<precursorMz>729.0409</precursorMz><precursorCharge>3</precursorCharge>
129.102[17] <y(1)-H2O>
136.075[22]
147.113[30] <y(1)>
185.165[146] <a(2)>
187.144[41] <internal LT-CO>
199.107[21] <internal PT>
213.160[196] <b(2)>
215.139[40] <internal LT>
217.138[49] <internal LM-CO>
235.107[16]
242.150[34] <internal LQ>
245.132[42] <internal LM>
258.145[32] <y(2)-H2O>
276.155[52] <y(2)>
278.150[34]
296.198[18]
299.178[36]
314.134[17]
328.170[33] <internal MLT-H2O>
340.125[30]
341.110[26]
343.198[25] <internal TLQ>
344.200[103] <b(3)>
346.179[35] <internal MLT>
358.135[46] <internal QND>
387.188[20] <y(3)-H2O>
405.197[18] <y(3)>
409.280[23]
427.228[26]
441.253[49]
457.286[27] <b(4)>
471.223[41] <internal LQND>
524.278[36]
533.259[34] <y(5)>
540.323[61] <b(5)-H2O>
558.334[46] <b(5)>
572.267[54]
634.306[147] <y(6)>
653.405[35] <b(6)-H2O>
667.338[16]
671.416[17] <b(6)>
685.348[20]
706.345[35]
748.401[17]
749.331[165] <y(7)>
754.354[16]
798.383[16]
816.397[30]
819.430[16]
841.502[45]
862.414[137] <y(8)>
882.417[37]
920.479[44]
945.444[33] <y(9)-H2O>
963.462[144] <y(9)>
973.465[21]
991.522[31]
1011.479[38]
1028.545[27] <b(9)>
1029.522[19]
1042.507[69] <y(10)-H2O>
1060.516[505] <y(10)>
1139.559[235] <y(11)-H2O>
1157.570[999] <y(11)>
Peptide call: VLMLTLQNDPPTLDTGAEEK, 99%
Mods: none; Formula: C94H157N23O34S; Theoretical neutral mass: 2184.0984 Da; Observed mass: 2184.101 Da; Order not shown by the fragments: V1-L2, Q7-D9, G16-A17

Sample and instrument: The study's record names Spodoptera frugiperda and Trichoplusia ni. Sample details: strain: High Five; material: cells; extract: tryptic peptides, high pH reversed-phase prefractionated; method: MaxQuant Andromeda peak list, HCD FTMS. The digest was prepared with trypsin. Where isotope peaks gave a fragment's charge, it was converted to its singly charged m/z.